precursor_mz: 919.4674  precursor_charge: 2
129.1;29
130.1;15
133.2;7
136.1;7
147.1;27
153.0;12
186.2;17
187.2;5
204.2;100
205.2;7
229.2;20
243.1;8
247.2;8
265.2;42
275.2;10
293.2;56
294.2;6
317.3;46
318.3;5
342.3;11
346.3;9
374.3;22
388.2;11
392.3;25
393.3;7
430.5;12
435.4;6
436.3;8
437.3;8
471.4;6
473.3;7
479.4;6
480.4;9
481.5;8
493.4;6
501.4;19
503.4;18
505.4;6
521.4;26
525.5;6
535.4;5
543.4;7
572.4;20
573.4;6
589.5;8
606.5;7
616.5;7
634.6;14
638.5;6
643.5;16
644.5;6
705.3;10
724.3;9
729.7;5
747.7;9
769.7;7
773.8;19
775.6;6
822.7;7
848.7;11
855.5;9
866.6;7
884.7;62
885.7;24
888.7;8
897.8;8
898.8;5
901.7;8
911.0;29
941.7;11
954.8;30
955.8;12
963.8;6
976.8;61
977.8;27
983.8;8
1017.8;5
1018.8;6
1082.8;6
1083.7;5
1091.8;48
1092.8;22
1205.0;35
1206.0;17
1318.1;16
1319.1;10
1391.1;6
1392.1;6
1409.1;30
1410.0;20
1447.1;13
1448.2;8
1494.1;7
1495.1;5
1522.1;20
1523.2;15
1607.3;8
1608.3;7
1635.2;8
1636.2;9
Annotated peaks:
| m/z | ion |
|---|---|
| 147.1 | y1 |
| 204.2 | y2 |
| 265.2 | a2 |
| 275.2 | b2-H2O |
| 293.2 | b2 |
| 317.3 | y3 |
| 374.3 | b3-H2O |
| 392.3 | b3 |
| 393.3 | b3 iso1 |
| 430.5 | y4 |
| 493.4 | a4 |
| 503.4 | b4-H2O |
| 521.4 | b4 |
| 606.5 | a5 |
| 616.5 | b5-H2O |
| 634.6 | b5 |
| 724.3 | y14²⁺ |
| 729.7 | b6-H2O |
| 747.7 | b6 |
| 773.8 | y15²⁺ |
| 866.6 | b7-H2O |
| 884.7 | b7 |
| 885.7 | b7 iso1 |
| 897.8 | y9 |
| 898.8 | y9 iso1 |
| 941.7 | b8 |
| 954.8 | y10 |
| 955.8 | y10 iso1 |
| 1091.8 | y11 |
| 1092.8 | y11 iso1 |
| 1205.0 | y12 |
| 1206.0 | y12 iso1 |
| 1318.1 | y13 |
| 1319.1 | y13 iso1 |
| 1409.1 | b13 |
| 1410.0 | b13 iso1 |
| 1447.1 | y14 |
| 1448.2 | y14 iso1 |
| 1522.1 | b14 |
| 1523.2 | b14 iso1 |
| 1635.2 | b15 |
| 1636.2 | b15 iso1 |
Proposed sequence: EYVELLDGPPGSEIIGK, carrying a sodium ion in place of a proton (+21.982 Da) at an undetermined site - high
Observed mass: 1836.920 Da

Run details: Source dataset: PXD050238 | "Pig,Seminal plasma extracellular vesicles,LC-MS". Organism: Sus scrofa domesticus. Conditions of this sample: strain: Yorkshire; material: seminal plasma extracellular vesicles; extract: ultracentrifugation-isolated vesicles, urea lysis, FASP trypsin digest. The digestion used trypsin. MS/MS on Orbitrap Fusion, fragmentation by HCD. Low-resolution MS/MS; allow 0.5 m/z on fragment masses.